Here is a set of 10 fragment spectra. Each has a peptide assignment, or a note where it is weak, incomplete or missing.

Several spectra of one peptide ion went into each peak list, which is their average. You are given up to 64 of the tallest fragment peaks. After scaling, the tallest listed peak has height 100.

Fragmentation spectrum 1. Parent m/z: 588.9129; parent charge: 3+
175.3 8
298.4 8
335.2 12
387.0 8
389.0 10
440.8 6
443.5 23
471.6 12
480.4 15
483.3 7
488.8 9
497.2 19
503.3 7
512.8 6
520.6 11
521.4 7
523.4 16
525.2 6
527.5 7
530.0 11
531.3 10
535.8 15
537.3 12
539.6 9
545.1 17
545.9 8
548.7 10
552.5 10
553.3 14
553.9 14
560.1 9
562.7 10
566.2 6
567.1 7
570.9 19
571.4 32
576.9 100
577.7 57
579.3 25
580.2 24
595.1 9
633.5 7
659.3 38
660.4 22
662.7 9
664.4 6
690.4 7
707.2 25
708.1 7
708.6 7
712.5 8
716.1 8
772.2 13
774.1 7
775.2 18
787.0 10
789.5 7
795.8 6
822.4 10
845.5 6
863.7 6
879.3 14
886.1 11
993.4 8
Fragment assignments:
mz,ion
335.2,y2
707.2,y5
822.4,y6
879.3,y7
993.4,y8
497.2,y8++
553.9,y9++
531.3,b4
659.3,b5
772.2,b6
530.0,b9++
716.1,b12++
795.8,b13++
560.1,y4-H2O
787.0,b13-H2O++
708.1,y5 13C
Leading candidate: HETYQLNGDENEC[+57.0215]R, 0.99

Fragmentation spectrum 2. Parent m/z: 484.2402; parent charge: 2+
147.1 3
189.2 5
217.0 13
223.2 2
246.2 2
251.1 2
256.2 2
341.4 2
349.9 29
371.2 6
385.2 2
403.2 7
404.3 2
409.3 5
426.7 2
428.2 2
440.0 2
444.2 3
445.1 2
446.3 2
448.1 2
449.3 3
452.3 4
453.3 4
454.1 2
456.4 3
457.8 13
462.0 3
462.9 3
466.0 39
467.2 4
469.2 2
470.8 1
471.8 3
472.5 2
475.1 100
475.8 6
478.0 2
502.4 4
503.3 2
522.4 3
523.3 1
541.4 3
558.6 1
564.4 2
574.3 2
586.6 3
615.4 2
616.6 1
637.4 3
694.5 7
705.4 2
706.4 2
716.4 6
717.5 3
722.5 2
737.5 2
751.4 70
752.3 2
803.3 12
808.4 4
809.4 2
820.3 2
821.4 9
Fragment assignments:
mz,ion
147.1,y1
409.3,y3
522.4,y4
637.4,y5
694.5,y6
751.4,y7
217.0,b2
821.4,b8
541.4,b6-H2O
803.3,b8-H2O
189.2,a2
475.1,precursor-H2O++
523.3,y4 13C
752.3,y7 13C
Leading candidate: DTGGDIYVK, 0.99

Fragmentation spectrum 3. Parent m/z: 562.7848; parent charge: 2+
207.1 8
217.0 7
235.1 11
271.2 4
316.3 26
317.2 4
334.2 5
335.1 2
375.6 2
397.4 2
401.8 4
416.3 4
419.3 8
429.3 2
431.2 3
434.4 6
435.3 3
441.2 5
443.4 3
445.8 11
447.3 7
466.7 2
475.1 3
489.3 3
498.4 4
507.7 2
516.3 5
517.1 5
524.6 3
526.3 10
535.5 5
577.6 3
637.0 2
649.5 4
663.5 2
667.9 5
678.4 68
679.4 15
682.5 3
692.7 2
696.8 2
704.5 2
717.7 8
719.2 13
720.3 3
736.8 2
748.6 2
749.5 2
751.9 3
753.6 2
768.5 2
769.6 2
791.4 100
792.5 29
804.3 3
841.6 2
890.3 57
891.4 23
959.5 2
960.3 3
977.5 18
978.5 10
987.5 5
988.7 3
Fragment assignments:
mz,ion
434.4,y3
678.4,y5
791.4,y6
890.3,y7
445.8,y7++
977.5,y8
489.3,y8++
235.1,b2
334.2,b3
447.3,b4
978.5,b8
416.3,y3-H2O
959.5,y8-H2O
316.3,b3-H2O
429.3,b4-H2O
207.1,a2
419.3,a4
679.4,y5 13C
792.5,y6 13C
891.4,y7 13C
Leading candidate: FSVLDEWTK, 0.99

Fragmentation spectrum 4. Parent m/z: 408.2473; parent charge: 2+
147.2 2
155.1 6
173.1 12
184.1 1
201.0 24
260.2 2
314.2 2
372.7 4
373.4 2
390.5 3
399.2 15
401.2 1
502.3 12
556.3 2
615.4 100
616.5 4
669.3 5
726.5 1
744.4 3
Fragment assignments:
mz,ion
147.2,y1
260.2,y2
373.4,y3
502.3,y4
615.4,y5
744.4,y6
372.7,y6++
201.0,b2
314.2,b3
556.3,b5
669.3,b6
726.5,y6-H2O
173.1,a2
399.2,precursor-H2O++
616.5,y5 13C
Leading candidate: AELELLK, 0.80; AEIEILK, 0.20
Mass alone cannot separate the I and L versions.

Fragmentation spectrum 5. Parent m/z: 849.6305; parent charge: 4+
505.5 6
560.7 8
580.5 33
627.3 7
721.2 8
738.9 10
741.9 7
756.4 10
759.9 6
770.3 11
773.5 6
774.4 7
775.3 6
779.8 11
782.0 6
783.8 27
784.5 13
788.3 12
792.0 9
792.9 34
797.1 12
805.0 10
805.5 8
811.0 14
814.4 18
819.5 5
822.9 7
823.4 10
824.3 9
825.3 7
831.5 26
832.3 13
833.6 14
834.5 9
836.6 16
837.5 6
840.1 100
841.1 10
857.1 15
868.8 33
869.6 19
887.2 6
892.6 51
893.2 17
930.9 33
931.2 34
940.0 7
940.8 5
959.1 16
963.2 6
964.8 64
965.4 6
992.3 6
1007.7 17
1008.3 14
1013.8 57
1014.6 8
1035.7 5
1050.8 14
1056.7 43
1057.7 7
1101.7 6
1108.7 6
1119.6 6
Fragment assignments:
mz,ion
580.5,y11++
741.9,y14++
840.1,y16++
940.0,y18++
738.9,y21+++
811.0,y23+++
868.8,y25+++
892.6,y26+++
964.8,y28+++
721.2,b6
1008.3,b28+++
931.2,y27+++ or y18-H2O++
1013.8,y19++ or y29+++
1056.7,y30+++ or y20++
Leading candidate: DLEM[+15.9949]TDASSSETSM[+15.9949]SIPVHADAHFQSQSGLGK, 0.90

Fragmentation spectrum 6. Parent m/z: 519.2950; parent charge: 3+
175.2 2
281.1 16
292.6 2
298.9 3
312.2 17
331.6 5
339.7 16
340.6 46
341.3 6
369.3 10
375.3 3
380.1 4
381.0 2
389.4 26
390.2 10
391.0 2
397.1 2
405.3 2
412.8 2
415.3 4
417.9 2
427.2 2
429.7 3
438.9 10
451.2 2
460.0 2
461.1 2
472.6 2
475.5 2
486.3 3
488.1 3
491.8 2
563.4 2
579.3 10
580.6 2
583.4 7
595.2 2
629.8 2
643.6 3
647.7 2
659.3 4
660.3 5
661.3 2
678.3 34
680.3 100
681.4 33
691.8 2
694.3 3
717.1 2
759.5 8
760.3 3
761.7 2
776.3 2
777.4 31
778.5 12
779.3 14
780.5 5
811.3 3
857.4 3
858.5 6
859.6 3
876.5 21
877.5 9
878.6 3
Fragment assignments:
mz,ion
175.2,y1
312.2,y2
427.2,y3
583.4,y5
680.3,y6
340.6,y6++
779.3,y7
369.3,y10+++
659.3,y12++
451.2,b4
579.3,b5
678.3,b6
339.7,b6++
777.4,b7
389.4,b7++
876.5,b8
438.9,b8++
281.1,b5-H2O++
660.3,b6-H2O
858.5,b8-H2O
661.3,b6-H2O 13C
681.4,y6 13C
778.5,b7 13C
859.6,b8-H2O 13C
877.5,b8 13C
Leading candidate: HTLVQVVVPGVDHR, 0.99

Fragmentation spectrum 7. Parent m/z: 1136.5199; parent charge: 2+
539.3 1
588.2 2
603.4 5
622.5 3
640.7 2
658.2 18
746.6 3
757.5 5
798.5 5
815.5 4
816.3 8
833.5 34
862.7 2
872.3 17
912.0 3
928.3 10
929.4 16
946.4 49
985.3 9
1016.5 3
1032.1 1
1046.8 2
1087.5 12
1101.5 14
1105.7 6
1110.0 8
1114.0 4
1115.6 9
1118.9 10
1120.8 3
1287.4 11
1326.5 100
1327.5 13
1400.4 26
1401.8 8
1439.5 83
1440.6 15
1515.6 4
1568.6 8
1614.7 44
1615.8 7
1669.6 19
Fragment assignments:
mz,ion
658.2,y6
872.3,y8
985.3,y9
1326.5,y12
1439.5,y13
1568.6,y14
1669.6,y15
603.4,b5
833.5,b7
946.4,b8
1287.4,b11
1515.6,b13
1614.7,b14
815.5,b7-H2O
816.3,b7-NH3
928.3,b8-H2O
929.4,b8-NH3
1327.5,y12 13C
1440.6,y13 13C
1615.8,b14 13C
Leading candidate: FEVNITELPDEIDVGSYM[+15.9949]NA, 0.90

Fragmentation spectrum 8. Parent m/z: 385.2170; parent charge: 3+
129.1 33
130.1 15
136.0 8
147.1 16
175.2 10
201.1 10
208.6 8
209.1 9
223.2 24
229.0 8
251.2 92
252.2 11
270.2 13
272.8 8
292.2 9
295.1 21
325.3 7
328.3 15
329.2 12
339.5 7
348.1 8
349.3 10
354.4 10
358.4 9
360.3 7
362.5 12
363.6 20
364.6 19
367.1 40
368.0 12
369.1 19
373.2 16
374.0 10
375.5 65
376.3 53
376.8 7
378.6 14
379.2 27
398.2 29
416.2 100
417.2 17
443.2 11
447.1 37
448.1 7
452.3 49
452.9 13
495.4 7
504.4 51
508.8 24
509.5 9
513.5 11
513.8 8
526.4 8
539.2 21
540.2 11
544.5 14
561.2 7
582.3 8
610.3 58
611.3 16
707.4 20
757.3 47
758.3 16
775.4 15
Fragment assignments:
mz,ion
147.1,y1
416.2,y4
208.6,y4++
272.8,y5++
707.4,y6
354.4,y6++
452.3,y8++
508.8,y9++
339.5,y9+++
251.2,b2
348.1,b3
610.3,b5
504.4,b9++
129.1,y1-H2O
398.2,y4-H2O
495.4,b9-H2O++
223.2,a2
136.0,imm. Y
417.2,y4 13C
611.3,b5 13C
Leading candidate: HLPVYKPGDK, 0.99

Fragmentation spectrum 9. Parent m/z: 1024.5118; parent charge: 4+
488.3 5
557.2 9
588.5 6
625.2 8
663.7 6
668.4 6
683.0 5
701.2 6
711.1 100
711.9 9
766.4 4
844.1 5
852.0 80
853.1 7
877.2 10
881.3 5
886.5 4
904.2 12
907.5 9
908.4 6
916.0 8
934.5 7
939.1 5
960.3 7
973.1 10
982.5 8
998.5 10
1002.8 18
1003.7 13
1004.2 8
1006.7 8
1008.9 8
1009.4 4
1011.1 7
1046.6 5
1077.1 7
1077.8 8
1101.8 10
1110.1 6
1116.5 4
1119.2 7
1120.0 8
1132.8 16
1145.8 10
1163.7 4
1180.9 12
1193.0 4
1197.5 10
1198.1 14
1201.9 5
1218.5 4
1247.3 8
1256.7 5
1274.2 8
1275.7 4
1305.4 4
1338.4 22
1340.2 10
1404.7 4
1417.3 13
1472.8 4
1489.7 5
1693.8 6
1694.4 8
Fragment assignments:
mz,ion
625.2,y5
852.0,y7
711.1,y12++
916.0,y16++
1145.8,y20++
904.2,b9
1119.2,b11
1247.3,b13
1417.3,b15
1002.8,b21++
1132.8,b23++
1338.4,b27++
1305.4,y11-H2O
973.1,b10-H2O
853.1,y7 13C
Leading candidate: GPFDGLIGFSQGAGIGAM[+15.9949]LAQM[+15.9949]LQPGQPPNPYVQHPPFK, 0.90

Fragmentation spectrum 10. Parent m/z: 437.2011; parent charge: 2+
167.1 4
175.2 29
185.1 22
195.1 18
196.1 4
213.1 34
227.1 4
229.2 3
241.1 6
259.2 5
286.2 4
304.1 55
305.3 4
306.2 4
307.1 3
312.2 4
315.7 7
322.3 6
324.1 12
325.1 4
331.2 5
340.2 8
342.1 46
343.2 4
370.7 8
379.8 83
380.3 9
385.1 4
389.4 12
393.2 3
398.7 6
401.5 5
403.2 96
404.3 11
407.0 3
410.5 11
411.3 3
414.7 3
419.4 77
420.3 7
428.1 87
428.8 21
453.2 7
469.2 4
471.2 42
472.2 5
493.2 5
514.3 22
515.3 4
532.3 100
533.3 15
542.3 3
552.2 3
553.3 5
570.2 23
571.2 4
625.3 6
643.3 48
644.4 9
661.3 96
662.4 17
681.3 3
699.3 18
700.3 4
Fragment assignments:
mz,ion
175.2,y1
304.1,y2
403.2,y3
532.3,y4
661.3,y5
379.8,y6++
213.1,b2
342.1,b3
471.2,b4
570.2,b5
699.3,b6
514.3,y4-H2O
195.1,b2-H2O
324.1,b3-H2O
453.2,b4-H2O
552.2,b5-H2O
681.3,b6-H2O
185.1,a2
428.1,precursor-H2O++
404.3,y3 13C
472.2,b4 13C
533.3,y4 13C
571.2,b5 13C
662.4,y5 13C
700.3,b6 13C
Leading candidate: DPEEVER, 0.99

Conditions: The sample was prepared from Schizosaccharomyces pombe. Tandem mass spectra were obtained by CID. MS2 resolution: low (0.5 m/z tolerance).